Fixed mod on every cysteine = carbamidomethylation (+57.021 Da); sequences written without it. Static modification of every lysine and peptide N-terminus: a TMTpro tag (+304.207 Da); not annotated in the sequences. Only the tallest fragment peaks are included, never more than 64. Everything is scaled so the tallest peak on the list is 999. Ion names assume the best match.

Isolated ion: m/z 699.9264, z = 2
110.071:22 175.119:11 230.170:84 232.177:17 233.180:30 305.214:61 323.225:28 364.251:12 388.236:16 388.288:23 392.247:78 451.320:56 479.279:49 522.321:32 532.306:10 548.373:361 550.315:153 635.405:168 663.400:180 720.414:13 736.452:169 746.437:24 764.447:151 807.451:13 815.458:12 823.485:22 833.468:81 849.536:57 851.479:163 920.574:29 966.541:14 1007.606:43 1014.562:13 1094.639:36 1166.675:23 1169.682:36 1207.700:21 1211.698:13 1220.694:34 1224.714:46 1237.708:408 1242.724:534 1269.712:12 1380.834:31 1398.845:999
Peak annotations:
cleaved tag	305.21
a1	364.25
b1	392.25
y1	451.32
b2	479.28
a3	522.32
b3-H2O	532.31
y2	548.37
b3	550.32
y3	635.41
b4	663.40
y4	736.45
b5-H2O	746.44
b5	764.45
a6	823.49
b6-H2O	833.47
y5	849.54
b6	851.48
y6	920.57
y7	1007.61
parent	1398.85
Hits: {"SSAITSPK": "firm"}
PTMs: only the fixed ones
Molecular formula: C49[13C]14H109N11[15N]4O19
Error: +0.5 ppm
Cleavages seen: 7 of 7
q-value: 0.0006
Protein: Calcium/calmodulin-dependent protein kinase type II subunit beta (Camk2b, P08413)
Protein positions: 362-369
Organism: Rattus norvegicus
Termini: one end was not made by the enzyme
Order not shown by the fragments: none

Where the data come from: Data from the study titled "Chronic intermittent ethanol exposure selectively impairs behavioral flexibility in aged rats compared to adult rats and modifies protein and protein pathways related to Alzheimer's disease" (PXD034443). The sample under study is from Rattus norvegicus. Recorded for this sample: material: hippocampus; time: young adult (8 weeks old at start); tmt mix: ethanol gavage and water gavage rats; fraction: 8. Proteins were cut into peptides with trypsin. Mass spectrometer used: Q Exactive HF.